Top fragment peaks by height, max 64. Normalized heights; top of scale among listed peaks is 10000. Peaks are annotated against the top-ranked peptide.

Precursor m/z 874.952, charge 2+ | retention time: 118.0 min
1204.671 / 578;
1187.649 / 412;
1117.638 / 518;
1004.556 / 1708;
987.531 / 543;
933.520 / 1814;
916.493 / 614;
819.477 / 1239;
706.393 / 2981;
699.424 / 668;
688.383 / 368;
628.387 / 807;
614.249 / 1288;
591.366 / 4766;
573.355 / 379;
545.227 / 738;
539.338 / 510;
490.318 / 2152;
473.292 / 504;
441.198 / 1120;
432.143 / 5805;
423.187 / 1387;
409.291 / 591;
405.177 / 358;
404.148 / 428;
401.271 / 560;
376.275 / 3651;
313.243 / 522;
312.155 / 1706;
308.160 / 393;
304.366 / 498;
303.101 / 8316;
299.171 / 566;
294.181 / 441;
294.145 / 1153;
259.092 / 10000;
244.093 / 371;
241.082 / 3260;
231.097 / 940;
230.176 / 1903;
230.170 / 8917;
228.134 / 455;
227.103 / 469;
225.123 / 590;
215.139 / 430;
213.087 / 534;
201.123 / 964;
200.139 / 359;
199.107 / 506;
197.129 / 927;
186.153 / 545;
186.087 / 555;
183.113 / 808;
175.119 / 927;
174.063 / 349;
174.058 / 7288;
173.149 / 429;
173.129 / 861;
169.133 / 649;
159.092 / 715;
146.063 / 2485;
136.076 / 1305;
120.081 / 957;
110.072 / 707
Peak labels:
146.063 a1
173.129 int(IS-CO)
174.058 b1
183.113 int(IS-H2O)
186.087 int(AN)
200.139 int(NL-CO)
201.123 int(IS)
228.134 int(NL)
230.170 cleaved tag
231.097 int(EE-CO)
241.082 int(EE-H2O)
259.092 int(EE)
299.171 int(LAN)
303.101 b2
376.275 y1
404.148 a3
432.143 b3
473.292 y2-NH3
490.318 y2
545.227 b4
573.355 y3-H2O
591.366 y3
614.249 b5-H2O
688.383 y4-H2O
706.393 y4
819.477 y5
916.493 y6-NH3
933.520 y6
987.531 y7-NH3
1004.556 y7
1117.638 y8
1187.649 y9-NH3
1204.671 y9
Call: [+42.0106]-MEEISLANLDTNK[+229.1629] 99%
Modified residues: acetylation on the N-terminus and a TMT 6/10/11-plex tag on K13 | Molecular formula: C71[13C]4H126N17[15N]O27S | Theoretical neutral mass: 1747.8865 Da | Share of listed intensity explained: 77% | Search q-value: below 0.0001 | Protein: Ataxin-7-like protein 3B (ATXN7L3B, Q96GX2) | Protein positions: 1-13 | Protein's organism: Homo sapiens | Measured neutral mass: 1747.889 Da | Stretches of unproven order: none

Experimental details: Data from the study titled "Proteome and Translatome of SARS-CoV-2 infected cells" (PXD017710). Organism: Homo sapiens. Methanol/chloroform precipitation, urea lysis, LysC/trypsin digestion, C18 SepPak desalting, TMT labelling, pooling, high-pH reversed-phase fractionation (8 fractions); Q Exactive HF. Conditions of this sample: run type: fraction series; material: cells; fraction: 2. Peptides were produced with trypsin as the protease. Acquisition: HCD on Q Exactive HF.